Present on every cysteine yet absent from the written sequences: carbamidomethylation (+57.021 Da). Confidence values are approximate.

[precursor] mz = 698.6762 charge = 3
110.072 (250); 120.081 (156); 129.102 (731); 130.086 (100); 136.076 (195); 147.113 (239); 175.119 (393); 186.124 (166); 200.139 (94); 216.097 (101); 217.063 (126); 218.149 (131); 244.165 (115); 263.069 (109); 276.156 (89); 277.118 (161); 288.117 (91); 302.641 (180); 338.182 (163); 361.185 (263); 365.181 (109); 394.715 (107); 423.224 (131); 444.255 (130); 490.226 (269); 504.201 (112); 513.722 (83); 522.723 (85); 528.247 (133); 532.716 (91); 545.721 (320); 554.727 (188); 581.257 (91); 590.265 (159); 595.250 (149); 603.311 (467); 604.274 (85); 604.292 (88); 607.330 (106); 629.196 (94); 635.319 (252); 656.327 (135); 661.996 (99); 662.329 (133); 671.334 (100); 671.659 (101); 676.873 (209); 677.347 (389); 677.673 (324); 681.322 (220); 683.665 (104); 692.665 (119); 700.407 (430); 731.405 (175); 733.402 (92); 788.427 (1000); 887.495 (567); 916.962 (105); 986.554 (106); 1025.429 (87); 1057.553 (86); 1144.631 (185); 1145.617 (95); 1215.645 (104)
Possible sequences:
- M(ox)S(fo)GGDHIHAGTVVGKLEGER (65%)
- (fo)-M(ox)SGGDHIHAGTVVGKLEGER (20%)
Precursor neutral mass: 2093.007 Da
Fragment ions (first sequence): y7 at 788.427; y8 at 887.495; y5 at 603.311; y1 at 175.119; b11-H2O(2+) at 545.721; y4 at 490.226; y3 at 361.185; immonium H at 110.072; y13(2+) at 676.873; b11(2+) at 554.727; y11 at 1144.631; y6 at 731.405; internal GK at 186.124; b12-H2O(2+) at 595.250; y8(2+) at 444.255; parent-H2O(3+) at 692.665; b10(2+) at 504.201; b2 at 263.069; y7(2+) at 394.715; y9 at 986.554; y12 at 1215.645; b6 at 629.196; y14(2+) at 733.402

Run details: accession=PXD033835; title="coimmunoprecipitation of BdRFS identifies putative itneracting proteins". Sample origin: Brachypodium distachyon. Co-IP eluates run briefly on 12.5% SDS-PAGE, excised as single band, reduced, alkylated, in-gel trypsin digested; nanoLC on C18 PepMap 25 cm, 30 min gradient; Q Exactive HF-X top-15 DDA with HCD. The sample: material: leaf; health: healthy; extract: co-immunoprecipitation eluate, in-gel trypsin digest. The protein sample was treated with trypsin for digestion. Which fragmentation method? HCD.